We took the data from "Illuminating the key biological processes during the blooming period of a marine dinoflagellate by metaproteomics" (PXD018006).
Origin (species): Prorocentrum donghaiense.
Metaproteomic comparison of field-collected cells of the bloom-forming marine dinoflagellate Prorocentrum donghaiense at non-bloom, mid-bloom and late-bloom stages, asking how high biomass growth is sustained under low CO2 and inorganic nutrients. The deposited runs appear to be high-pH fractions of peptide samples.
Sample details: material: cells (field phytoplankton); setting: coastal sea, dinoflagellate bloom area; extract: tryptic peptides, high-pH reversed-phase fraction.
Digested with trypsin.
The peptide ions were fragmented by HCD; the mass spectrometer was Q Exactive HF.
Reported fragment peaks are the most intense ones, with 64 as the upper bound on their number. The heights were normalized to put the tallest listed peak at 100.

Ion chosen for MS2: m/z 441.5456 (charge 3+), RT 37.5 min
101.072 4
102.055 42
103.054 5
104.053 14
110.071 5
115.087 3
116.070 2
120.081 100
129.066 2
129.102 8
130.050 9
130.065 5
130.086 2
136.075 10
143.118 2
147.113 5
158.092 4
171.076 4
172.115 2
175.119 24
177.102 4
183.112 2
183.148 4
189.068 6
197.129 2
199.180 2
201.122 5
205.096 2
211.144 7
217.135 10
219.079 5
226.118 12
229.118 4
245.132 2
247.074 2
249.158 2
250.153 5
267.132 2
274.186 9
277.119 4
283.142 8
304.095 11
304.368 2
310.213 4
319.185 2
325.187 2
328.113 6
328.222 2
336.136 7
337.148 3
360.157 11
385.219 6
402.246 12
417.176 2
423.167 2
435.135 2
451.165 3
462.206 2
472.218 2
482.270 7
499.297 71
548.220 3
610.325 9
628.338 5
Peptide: MLDMGFEPQVR (prob. 99%)
Mods: none; Formula: C57H91N15O17S2; Monoisotopic mass: 1321.6159 Da; Intensity explained: 78%; Cleavages seen: 8 of 10; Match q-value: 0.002; Measured neutral mass: 1321.615 Da; Order not shown by the fragments: M1-L2, M4-G5
What each peak is: {"101.072": "imm. Q", "102.055": "imm. E", "104.053": "imm. M", "120.081": "imm. F", "158.092": "y1-17", "175.119": "y1", "177.102": "GF-28 internal", "189.068": "MG internal", "201.122": "LD-28 internal", "205.096": "GF internal", "217.135": "a2", "219.079": "DM-28 internal", "226.118": "PQ internal", "229.118": "LD internal", "245.132": "b2", "247.074": "DM internal", "250.153": "y4^2", "274.186": "y2", "277.119": "FE internal", "304.095": "DMG internal", "325.187": "PQV internal", "336.136": "MGF internal", "360.157": "b3", "385.219": "y3-17", "402.246": "y3", "417.176": "LDMG internal", "451.165": "DMGF internal", "482.270": "y4-17", "499.297": "y4", "548.220": "b5", "610.325": "y5-18", "628.338": "y5"}